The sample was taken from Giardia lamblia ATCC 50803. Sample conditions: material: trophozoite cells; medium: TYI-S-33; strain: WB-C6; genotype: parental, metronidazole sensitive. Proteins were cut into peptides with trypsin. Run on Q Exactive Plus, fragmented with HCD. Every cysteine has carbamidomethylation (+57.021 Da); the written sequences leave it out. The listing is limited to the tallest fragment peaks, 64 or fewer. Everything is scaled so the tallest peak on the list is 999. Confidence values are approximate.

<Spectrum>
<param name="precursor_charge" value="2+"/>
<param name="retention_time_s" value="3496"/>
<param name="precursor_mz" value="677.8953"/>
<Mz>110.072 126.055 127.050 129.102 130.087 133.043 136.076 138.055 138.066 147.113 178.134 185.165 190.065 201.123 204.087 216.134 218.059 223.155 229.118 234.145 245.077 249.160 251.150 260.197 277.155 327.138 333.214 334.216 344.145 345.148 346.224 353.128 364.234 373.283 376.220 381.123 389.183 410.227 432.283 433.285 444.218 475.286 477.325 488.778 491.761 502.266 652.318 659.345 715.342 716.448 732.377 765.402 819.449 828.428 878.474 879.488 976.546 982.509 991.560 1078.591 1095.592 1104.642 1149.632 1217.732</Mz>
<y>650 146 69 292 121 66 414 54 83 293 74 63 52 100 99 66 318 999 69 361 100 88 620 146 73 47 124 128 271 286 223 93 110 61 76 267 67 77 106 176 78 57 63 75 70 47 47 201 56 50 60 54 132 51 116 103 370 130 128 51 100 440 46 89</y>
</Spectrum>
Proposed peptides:
#1 HILLNNNYLIK (99%)
Precursor error: -0.6 ppm | Backbone bonds with an ion: 8 of 10 | Species: Giardia intestinalis | Order not fixed by the main ion series: none
Peaks accounted for: 147.11 is y1, 260.20 is y2, 373.28 is y3, 878.47 is y7, 991.56 is y8, 1104.64 is y9, 1217.73 is y10, 251.15 is b2, 364.23 is b3, 819.45 is b7, 410.23 is b7^2, 982.51 is b8, 491.76 is b8^2, 1095.59 is b9, 129.10 is y1-H2O, 130.09 is y1-NH3, 346.22 is b3-H2O, 223.16 is a2, 249.16 is internal YL-CO, 277.16 is internal YL, 110.07 is immonium H, 136.08 is immonium Y
Looks chimeric with: CGYPYQLVGTAK, charge 2, m/z 678.83; its peaks: 218.06 is b2, 376.22 is y4, 381.12 is b3, 475.29 is y5, 879.49 is y8, 976.55 is y9